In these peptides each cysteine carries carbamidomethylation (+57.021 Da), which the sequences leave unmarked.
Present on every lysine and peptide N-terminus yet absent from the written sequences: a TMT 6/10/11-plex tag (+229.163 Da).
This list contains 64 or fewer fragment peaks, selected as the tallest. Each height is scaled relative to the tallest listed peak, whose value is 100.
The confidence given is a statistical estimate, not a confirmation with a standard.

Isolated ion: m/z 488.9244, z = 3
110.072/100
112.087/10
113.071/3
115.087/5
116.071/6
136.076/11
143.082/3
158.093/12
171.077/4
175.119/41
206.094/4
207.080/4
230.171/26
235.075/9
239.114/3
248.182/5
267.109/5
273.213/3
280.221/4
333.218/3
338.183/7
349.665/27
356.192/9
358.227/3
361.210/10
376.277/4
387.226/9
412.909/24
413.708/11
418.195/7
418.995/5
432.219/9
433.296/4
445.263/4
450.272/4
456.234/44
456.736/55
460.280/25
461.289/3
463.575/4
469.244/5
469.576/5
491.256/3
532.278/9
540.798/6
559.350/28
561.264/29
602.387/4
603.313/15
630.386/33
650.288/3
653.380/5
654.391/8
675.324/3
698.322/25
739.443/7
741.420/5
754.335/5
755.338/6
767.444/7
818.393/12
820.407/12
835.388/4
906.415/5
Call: MVVAHHEQER - confident, 99%
Elemental formula: C59[13C]4H102N19[15N]O18S | Share of listed intensity explained: 53% | Backbone bonds with an ion: 8 of 9 | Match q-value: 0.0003 | Neutral mass: 1463.751 Da | Order taken from the database: Q8-E9
Fragment ions:
immonium H 110.072
immonium R-NH3 112.087
y1-NH3 158.093
y1 175.119
cleaved tag 230.171
int(HE-CO) 239.114
int(HE) 267.109
a1 333.218
y5++ 349.665
b1 361.210
y6++ 418.195
y3 432.219
b2 460.280
b3 559.350
y4 561.264
a4 602.387
b4 630.386
y5 698.322
b5 767.444
y6 835.388
y7 906.415

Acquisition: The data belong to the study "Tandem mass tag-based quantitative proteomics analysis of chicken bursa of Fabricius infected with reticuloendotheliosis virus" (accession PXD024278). The sample originates from Gallus gallus. Sample conditions: strain: specific-pathogen-free chicken; material: bursa of Fabricius; fraction: 5. Digestion was done with trypsin. Precursors were fragmented using HCD; instrument: Q Exactive Plus.